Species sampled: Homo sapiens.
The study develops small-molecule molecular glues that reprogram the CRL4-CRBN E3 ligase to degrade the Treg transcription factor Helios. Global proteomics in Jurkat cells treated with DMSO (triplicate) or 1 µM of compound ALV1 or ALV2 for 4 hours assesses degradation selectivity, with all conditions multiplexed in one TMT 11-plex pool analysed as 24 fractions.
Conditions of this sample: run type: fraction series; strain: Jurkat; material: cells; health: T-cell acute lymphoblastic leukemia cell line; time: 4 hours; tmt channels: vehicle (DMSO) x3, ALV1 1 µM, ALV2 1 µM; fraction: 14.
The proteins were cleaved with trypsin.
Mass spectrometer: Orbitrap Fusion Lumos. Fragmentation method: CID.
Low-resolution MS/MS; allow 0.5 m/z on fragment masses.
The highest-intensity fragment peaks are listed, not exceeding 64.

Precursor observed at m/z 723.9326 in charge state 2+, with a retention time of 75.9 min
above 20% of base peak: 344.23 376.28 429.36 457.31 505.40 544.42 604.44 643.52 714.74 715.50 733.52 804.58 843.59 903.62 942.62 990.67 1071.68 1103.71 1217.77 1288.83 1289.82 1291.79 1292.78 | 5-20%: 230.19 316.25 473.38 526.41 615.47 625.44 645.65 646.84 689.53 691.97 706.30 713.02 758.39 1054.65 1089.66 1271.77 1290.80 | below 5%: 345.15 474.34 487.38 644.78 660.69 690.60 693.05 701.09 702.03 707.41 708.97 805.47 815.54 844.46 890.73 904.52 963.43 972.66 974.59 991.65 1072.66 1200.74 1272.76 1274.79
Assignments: a1 316.25, b1 344.23, y1 376.28, a2 429.36, b2 457.31, y2-H2O 487.38, y2 505.40, b3-H2O 526.41, b3 544.42, y3 604.44, a4 615.47, b4-H2O 625.44, b4 643.52, precursor-H2O++ 714.74, y4 733.52, y5 804.58, y5 13C 805.47, a6 815.54, b6 843.59, b6 13C 844.46, y6 903.62, y6 13C 904.52, b7 942.62, y7-H2O 972.66, y7 990.67, y7 13C 991.65, b8-NH3 1054.65, b8 1071.68, b8 13C 1072.66, y8 1103.71
Match: [TMT6plex]-NISVAEVEK[TMT6plex]
Estimated probability: 0.99
Calculated mass: 1445.8495 Da
Precursor mass error: +0.8 ppm
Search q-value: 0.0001
From protein: Methionine synthase (MTR, Q99707)
Residues: 1246-1254
Species: Homo sapiens
Precursor neutral mass: 1445.851 Da